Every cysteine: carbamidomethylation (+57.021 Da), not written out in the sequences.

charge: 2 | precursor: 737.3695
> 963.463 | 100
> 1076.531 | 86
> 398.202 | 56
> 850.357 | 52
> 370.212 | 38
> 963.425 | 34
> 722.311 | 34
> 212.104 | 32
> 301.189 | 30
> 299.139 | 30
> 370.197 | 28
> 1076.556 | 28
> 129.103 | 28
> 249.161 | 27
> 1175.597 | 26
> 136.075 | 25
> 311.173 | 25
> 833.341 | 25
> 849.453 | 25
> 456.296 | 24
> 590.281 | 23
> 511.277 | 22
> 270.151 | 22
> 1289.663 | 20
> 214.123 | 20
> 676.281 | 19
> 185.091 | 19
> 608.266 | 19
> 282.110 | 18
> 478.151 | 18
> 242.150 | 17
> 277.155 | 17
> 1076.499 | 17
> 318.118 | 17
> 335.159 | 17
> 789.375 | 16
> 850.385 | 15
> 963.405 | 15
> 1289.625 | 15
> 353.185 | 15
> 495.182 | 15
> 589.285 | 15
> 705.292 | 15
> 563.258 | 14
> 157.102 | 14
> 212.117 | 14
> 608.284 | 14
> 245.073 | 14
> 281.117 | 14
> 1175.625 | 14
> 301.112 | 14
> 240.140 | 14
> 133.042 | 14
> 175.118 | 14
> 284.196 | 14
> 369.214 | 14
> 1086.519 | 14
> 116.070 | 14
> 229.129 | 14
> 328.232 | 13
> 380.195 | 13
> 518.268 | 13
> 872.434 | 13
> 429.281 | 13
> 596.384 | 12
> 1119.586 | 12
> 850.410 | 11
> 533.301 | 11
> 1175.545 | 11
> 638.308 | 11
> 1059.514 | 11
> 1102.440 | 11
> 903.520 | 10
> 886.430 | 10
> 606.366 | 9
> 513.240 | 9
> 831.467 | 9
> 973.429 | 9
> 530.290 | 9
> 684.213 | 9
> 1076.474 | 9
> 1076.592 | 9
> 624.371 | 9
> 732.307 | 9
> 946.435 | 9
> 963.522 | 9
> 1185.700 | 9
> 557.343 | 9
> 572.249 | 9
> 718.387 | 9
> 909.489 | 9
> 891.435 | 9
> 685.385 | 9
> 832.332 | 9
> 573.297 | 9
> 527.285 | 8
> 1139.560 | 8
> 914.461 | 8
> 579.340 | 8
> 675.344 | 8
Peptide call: SPNVLLQNLCCR, 0.99
Mods: only the fixed ones; Precursor error: +1.1 ppm; Explained intensity: 39%; Bonds covered: 9 of 11; From protein: Gamma-tubulin complex component 3 (Tubgcp3, P58854); Location: 8-19; Precursor neutral mass: 1472.724 Da; Residues whose order the peaks leave open: S1-P2
Matched peaks:
963.463: y7
1076.531: y8
398.202: b4
850.357: y6
722.311: y5
299.139: b3
1175.597: y9
311.173: int(PNV)
833.341: y6-NH3
849.453: b8-NH3
511.277: b5
1289.663: y10
185.091: b2
608.266: y4
282.110: b3-NH3
478.151: y3-NH3
318.118: y2-NH3
495.182: y3
705.292: y5-NH3
133.042: Imm-C(cam)
175.118: y1
380.195: b4-H2O
1059.514: y8-NH3
606.366: b6-H2O
624.371: b6
946.435: y7-NH3

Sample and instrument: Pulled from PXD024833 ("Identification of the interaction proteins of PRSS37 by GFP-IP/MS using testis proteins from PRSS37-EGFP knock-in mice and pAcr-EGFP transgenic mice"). Organism(s): Mus musculus. Sample conditions: material: testis; genotype: pAcr-EGFP transgenic; extract: anti-GFP immunoprecipitation. Peptides were generated by digestion with trypsin. Instrument of acquisition: TripleTOF 5600.